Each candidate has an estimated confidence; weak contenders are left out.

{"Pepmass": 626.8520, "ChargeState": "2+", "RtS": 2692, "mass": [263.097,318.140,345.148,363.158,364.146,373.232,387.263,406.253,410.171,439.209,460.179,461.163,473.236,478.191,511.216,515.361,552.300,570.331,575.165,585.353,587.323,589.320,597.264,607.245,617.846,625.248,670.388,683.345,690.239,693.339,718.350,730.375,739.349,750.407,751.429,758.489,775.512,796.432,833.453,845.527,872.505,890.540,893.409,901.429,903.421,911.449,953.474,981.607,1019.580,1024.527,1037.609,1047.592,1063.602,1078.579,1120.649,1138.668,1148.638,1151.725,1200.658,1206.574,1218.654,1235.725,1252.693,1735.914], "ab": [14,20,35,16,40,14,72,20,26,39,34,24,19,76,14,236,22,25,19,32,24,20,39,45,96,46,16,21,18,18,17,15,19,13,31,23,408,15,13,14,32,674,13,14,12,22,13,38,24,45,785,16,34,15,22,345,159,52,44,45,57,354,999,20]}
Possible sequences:
1. NTFDFIKVLR, confident, 99%
PTMs: none | Monoisotopic mass: 1251.6976 Da | Share of listed intensity explained: 75% | Bonds covered: 8 of 9 | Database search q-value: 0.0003 | From protein: U5 small nuclear ribonucleoprotein 200 kDa helicase (SNRNP200, O75643) | Protein positions: 313-322 | Observed mass: 1251.689 Da
Annotated peaks: 387.263: y3; 515.361: y4; 775.512: y6; 890.540: y7; 1037.609: y8; 1138.668: y9; 363.158: b3; 478.191: b4; 625.248: b5; 1078.579: b9; 758.489: y6-NH3; 872.505: y7-H2O; 1019.580: y8-H2O; 1120.649: y9-H2O; 345.148: b3-H2O; 460.179: b4-H2O; 461.163: b4-NH3; 607.245: b5-H2O; 597.264: a5; 617.846: precursor-H2O(2+); 1252.693: precursor; 263.097: int FD; 364.146: int TFD; 410.171: int FDF; 511.216: int TFDF

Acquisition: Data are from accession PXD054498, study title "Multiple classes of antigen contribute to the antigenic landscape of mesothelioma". Species: Homo sapiens. The peptides were not produced by a protease digestion step. Spectrometer: Bruker Daltonics timsTOF series.